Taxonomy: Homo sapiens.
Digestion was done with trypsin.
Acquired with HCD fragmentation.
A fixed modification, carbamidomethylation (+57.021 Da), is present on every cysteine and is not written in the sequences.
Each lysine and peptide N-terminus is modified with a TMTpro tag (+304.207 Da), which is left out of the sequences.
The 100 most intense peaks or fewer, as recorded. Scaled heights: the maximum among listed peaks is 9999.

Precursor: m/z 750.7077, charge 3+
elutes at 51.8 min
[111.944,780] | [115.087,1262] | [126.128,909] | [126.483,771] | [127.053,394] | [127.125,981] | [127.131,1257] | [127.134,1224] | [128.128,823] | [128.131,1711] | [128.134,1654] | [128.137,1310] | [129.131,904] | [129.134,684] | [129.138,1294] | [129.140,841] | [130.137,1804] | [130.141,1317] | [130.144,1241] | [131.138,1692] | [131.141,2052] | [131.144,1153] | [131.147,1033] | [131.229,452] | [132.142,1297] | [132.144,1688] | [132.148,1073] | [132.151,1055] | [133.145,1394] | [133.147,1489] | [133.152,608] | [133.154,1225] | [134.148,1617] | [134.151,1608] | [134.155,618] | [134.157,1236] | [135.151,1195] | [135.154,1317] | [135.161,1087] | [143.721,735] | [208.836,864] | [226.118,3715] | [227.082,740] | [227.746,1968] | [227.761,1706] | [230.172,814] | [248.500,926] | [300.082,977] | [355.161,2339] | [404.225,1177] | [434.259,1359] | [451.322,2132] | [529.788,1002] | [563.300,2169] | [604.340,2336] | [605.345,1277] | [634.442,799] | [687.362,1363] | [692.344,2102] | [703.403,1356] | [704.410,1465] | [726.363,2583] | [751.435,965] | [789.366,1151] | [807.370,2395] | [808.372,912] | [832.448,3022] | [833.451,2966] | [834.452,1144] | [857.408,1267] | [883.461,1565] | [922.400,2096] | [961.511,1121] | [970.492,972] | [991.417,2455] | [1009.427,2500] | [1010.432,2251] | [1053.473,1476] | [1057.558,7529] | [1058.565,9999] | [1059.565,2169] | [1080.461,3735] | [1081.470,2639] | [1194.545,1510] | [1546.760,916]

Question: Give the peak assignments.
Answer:
ion	m/z
y10	1057.558
b7	1080.461
PQ internal	226.118
y8	832.448
y8 isotope	833.451
b7 isotope	1081.470
b6	1009.427
b6-18	991.417
b4	807.370
PQE internal	355.161
y6	604.340
b6 isotope	1010.432
b2	563.300
b3	692.344
b5	922.400
reporter ion	131.141
reporter ion	130.137
reporter ion	128.131
reporter ion	131.138
reporter ion	132.144
reporter ion	128.134
reporter ion	134.148
reporter ion	134.151
reporter ion	133.147
reporter ion	133.145
b1	434.259
y7	703.403
reporter ion	130.141
reporter ion	135.154
reporter ion	128.137
reporter ion	132.142
reporter ion	129.138
y6 isotope	605.345
reporter ion	127.131
reporter ion	130.144
reporter ion	134.157
reporter ion	133.154
reporter ion	127.134
reporter ion	135.151
y4	404.225
reporter ion	131.144
b4-18	789.366
y8 2nd isotope	834.452
reporter ion	135.161
reporter ion	132.148
reporter ion	132.151
reporter ion	131.147
reporter ion	127.125
b4 isotope	808.372
reporter ion	126.128
reporter ion	129.131
reporter ion	129.140
reporter ion	128.128
reporter ion	129.134
reporter ion	134.155
reporter ion	133.152

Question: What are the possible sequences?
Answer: EEEDDSALPQEVSIAASR 99%

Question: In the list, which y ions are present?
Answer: y4, y6, y7, y8 and y10.

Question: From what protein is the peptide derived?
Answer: E3 ubiquitin-protein ligase ZFP91 (ZFP91, Q96JP5), residues 130 to 147.